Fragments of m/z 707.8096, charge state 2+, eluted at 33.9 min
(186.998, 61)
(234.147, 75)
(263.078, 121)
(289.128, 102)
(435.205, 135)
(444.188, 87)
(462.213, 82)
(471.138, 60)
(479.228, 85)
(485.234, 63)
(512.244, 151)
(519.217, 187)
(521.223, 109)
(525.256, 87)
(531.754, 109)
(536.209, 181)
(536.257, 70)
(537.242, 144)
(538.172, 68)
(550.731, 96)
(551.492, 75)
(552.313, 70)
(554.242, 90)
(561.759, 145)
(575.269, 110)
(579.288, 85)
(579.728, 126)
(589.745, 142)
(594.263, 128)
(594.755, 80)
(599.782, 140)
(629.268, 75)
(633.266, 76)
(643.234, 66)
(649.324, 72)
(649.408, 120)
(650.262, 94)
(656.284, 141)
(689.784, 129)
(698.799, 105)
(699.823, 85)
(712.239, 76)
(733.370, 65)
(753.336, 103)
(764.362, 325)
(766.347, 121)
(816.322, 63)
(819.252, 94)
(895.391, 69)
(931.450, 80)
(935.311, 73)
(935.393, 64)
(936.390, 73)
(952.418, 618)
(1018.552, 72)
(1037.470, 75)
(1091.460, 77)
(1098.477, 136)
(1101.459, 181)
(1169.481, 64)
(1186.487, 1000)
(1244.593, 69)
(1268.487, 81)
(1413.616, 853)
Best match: NLSM[Oxidation]GMN[Deamidated]LGNMSK picked at isotope +1
Posterior probability: 0.85
Modifications: oxidation on M4 and deamidation on N7
Molecular formula: C55H96N16O21S3
Matched intensity: 44%
Precursor neutral mass: 1413.605 Da (M+1 peak)
Order not shown by the fragments: N1-L2, S3-M4, N10-M11, S12-K13
Fragment matches: 234.147 -> y2 | 479.228 -> y4 | 536.257 -> y5 | 649.324 -> y6 | 764.362 -> y7 | 895.391 -> y8 | 952.418 -> y9 | 1186.487 -> y11 | 519.217 -> b5 | 650.262 -> b6 | 935.393 -> b9 | 1169.481 -> y11-17 | 444.188 -> b4-18 | 698.799 -> precursor-17(2+) | 1413.616 -> precursor | 936.390 -> b9 iso1

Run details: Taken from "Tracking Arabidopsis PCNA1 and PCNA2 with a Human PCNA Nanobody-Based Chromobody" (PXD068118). The origin of the sample is Arabidopsis thaliana. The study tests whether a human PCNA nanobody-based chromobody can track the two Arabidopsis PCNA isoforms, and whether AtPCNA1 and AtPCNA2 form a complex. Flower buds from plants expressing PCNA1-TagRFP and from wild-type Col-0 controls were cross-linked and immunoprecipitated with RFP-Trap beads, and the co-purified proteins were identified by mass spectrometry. Protease for the digest: trypsin. The instrument was timsTOF Pro 2.